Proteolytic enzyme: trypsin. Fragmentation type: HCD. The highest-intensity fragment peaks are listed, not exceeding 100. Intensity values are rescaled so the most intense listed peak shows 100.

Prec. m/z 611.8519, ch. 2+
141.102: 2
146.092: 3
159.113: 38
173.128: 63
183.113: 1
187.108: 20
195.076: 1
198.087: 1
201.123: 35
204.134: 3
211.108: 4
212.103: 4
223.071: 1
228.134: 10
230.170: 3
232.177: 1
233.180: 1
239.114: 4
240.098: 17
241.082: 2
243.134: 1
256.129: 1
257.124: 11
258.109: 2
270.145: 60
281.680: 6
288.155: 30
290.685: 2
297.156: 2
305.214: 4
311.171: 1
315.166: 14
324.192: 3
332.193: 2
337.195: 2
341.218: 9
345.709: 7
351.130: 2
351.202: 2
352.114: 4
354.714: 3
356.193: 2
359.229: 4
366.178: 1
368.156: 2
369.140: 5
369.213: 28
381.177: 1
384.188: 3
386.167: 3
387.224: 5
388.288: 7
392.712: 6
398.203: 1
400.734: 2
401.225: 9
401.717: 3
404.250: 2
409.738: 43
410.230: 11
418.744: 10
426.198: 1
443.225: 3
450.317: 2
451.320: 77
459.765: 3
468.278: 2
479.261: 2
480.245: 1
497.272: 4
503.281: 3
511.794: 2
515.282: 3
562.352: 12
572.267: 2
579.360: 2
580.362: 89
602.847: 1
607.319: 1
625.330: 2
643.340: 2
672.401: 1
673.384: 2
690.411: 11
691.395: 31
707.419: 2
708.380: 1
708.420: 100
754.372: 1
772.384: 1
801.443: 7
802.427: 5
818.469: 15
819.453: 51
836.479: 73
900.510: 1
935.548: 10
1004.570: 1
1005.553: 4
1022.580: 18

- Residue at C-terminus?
  Lysine [K].

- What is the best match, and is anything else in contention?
  #1 SISVQQEK(tmtpro), high, 99%

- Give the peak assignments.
  159.113,internal-SV-28
173.128,a2
183.113,b2-18
187.108,internal-SV
201.123,b2
228.134,internal-VQ
240.098,internal-QE-18
257.124,internal-QQ
258.109,internal-QE
270.145,b3-18
288.155,b3
297.156,internal-SVQ-18
305.214,cleaved tag
315.166,internal-SVQ
356.193,internal-VQQ
359.229,a4
368.156,internal-QQE-18
369.213,b4-18
386.167,internal-QQE
387.224,b4
409.738,y4-18(2+)
410.230,y4-17(2+)
418.744,y4(2+)
443.225,internal-SVQQ
451.320,y1
459.765,y5-17(2+)
468.278,y5(2+)
497.272,b5-18
503.281,y6-17(2+)
511.794,y6(2+)
515.282,b5
562.352,y2-18
580.362,y2
602.847,precursor-18(2+)
625.330,b6-18
643.340,b6
690.411,y3-18
691.395,y3-17
708.420,y3
754.372,b7-18
772.384,b7
818.469,y4-18
819.453,y4-17
836.479,y4
935.548,y5
1004.570,y6-18
1005.553,y6-17
1022.580,y6

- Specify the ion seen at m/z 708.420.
  The peak at m/z 708.420 is assigned to y3, which represents the last 3 residues (QEK), charge 1+.

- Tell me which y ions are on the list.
  y1, y2, y3, y4, y5 and y6.

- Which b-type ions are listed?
  b2, b3, b4, b5, b6 and b7.